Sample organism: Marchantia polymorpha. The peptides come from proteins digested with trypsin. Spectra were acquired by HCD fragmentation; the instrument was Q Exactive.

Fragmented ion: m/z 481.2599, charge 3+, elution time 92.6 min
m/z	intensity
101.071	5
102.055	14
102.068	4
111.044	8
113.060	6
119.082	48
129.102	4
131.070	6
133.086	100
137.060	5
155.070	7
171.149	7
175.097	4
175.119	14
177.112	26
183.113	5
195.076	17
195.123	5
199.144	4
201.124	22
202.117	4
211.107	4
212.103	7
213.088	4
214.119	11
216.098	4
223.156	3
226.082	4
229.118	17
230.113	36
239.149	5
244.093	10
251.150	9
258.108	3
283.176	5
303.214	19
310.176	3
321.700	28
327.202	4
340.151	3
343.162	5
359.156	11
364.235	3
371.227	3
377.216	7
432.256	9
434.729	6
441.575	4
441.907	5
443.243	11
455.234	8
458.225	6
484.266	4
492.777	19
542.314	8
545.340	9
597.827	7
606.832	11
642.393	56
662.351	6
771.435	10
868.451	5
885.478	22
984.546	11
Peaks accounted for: 175.12 -> y1+ +R | 303.21 -> y2+ +K | 432.26 -> y3+ +E | 545.34 -> y4+ +L | 642.39 -> y5+ +P | 321.70 -> y5++ | 771.44 -> y6+ +E | 885.48 -> y7+ +N | 443.24 -> y7++ | 984.55 -> y8+ +V | 492.78 -> y8++ | 542.31 -> y9++ +V | 606.83 -> y10++ +E | 230.11 -> b2+ +TQ | 359.16 -> b3+ +E | 458.23 -> b4+ +V | 377.22 -> y6-H2O++ | 868.45 -> y7-NH3+ | 434.73 -> y7-NH3++ | 484.27 -> y8-NH3++ | 597.83 -> y10-H2O++ | 662.35 -> y11-NH3++ | 212.10 -> b2-H2O+ | 213.09 -> b2-NH3+ | 202.12 -> a2+ | 171.15 -> int. VV-CO | 199.14 -> int. VV | 201.12 -> int. EV-CO | 211.11 -> int. EV-H2O | 214.12 -> int. VN | 216.10 -> int. NE-CO | 226.08 -> int. NE-H2O | 229.12 -> int. EV | 244.09 -> int. NE | 258.11 -> int. QE | 343.16 -> int. VNE | 371.23 -> int. LEK | 101.07 -> Q immonium | 102.06 -> E immonium
Rank 1: TQEVVNEPLEKR, very strong
Modifications: none
Calculated mass: 1440.7573 Da
Precursor error: +0.4 ppm
Explained intensity: 60%
Stretches of unproven order: T1-Q2